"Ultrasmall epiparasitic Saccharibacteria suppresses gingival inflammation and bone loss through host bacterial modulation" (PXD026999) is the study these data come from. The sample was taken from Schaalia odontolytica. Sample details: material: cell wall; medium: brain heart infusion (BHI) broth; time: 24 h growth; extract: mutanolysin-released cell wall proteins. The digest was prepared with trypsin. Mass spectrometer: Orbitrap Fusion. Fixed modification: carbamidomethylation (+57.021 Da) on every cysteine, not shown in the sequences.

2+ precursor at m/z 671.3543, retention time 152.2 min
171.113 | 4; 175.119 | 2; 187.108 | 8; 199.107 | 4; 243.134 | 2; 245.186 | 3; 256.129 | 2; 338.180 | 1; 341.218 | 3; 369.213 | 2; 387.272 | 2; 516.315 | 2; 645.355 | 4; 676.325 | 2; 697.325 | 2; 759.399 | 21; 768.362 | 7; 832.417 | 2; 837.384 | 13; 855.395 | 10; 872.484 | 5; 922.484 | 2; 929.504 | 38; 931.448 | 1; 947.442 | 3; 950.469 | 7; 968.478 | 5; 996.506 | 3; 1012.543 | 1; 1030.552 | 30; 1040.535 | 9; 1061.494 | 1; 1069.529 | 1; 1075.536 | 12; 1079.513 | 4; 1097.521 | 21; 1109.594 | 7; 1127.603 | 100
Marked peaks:
y1 175.119
y3 387.272
y4 516.315
y5 645.355
y6 759.399
y7 872.484
y8 929.504
y9 1030.552
y10 1127.603
y9-H2O 1012.543
y10-H2O 1109.594
a2 187.108
internal-GI 171.113
internal-PT 199.107
internal-EI 243.134
internal-PTG 256.129
internal-PTGI 369.213
Candidates, best first:
  DVPTGINEEIVR: high, 99%
Mods: none
Formula: C57H96N16O21
Calculated mass: 1340.6936 Da
Explained intensity: 68%